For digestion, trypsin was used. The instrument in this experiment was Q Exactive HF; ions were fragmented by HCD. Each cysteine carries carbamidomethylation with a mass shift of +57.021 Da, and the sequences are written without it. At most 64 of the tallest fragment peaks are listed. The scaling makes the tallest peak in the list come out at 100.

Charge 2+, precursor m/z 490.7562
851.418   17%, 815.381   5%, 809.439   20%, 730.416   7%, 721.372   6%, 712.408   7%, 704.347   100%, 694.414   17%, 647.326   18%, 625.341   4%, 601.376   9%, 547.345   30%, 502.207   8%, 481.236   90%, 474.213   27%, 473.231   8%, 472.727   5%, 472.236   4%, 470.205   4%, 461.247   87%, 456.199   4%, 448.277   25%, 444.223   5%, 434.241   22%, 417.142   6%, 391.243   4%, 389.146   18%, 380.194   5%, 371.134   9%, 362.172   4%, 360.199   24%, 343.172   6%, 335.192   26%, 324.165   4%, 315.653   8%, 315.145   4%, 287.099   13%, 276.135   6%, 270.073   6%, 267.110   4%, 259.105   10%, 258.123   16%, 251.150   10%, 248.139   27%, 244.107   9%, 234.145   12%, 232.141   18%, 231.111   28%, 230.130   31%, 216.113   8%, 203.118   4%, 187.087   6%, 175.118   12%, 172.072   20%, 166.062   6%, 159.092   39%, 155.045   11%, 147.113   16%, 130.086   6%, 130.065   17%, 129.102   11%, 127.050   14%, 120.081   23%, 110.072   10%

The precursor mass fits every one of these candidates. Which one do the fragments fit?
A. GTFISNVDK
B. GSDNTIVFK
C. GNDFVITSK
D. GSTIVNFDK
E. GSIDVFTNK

The peptide is GNDFVITSK (C).

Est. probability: 0.99
Fragment matches: 120.081 -> immonium F, 129.102 -> y1-18, 130.086 -> y1-17, 147.113 -> y1, 155.045 -> b2-17, 172.072 -> b2, 234.145 -> y2, 259.105 -> a3, 270.073 -> b3-17, 287.099 -> b3, 335.192 -> y3, 362.172 -> internal-DFV, 417.142 -> b4-17, 448.277 -> y4, 547.345 -> y5, 694.414 -> y6, 809.439 -> y7
Probably mixed in: QFGWTQGR/2 at m/z 490.24, with 175.118 -> y1, 232.141 -> y2, 276.135 -> b2, 360.199 -> y3, 461.247 -> y4, 647.326 -> y5, 704.347 -> y6, 851.418 -> y7